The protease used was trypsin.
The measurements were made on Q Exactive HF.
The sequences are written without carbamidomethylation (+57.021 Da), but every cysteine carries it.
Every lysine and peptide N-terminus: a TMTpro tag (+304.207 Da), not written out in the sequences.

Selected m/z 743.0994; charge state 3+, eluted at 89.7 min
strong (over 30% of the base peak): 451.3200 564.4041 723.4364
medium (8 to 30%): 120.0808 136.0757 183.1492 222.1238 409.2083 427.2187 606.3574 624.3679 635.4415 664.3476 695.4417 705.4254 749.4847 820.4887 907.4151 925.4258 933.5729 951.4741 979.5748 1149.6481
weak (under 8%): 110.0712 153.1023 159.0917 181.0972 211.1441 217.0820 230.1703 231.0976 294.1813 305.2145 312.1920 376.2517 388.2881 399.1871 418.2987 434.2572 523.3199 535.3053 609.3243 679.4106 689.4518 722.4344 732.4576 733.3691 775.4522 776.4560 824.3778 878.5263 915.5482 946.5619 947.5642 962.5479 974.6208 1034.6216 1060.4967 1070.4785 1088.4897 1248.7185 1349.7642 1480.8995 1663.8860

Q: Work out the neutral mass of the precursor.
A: 2226.276 Da, calculated as (m/z − 1.00728) × 3.

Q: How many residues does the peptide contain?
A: Residue count: 15.

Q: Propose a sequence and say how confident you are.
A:
1) AFTVPITDVTENALK: very high, 99%

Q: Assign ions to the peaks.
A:
b4: 723.4364
y1: 451.3200
y2: 564.4041
b3: 624.3679
b4-H2O: 705.4254
int. PITD: 427.2187
b6: 933.5729
imm. F: 120.0808
y4: 749.4847
b8: 1149.6481
y3: 635.4415
int. PI-CO: 183.1492
b3-H2O: 606.3574
a4: 695.4417
y6: 979.5748
b5: 820.4887
int. PI: 211.1441
b2: 523.3199
y5: 878.5263
tag ion: 305.2145
b1: 376.2517
int. PIT-H2O: 294.1813
int. PIT: 312.1920
b13: 1663.8860
b7: 1034.6216
y6-NH3: 962.5479
b10: 1349.7642
int. TD: 217.0820
y4-NH3: 732.4576
int. TE: 231.0976
b9: 1248.7185

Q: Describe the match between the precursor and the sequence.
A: The mass error is +0.3 ppm, as the calculated m/z is 743.0992.

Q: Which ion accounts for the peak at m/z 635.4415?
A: The ion y3 accounts for m/z 635.4415: the last 3 residues (ALK), charge 1+.

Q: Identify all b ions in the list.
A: b1, b2, b3, b4, b5, b6, b7, b8, b9, b10 and b13.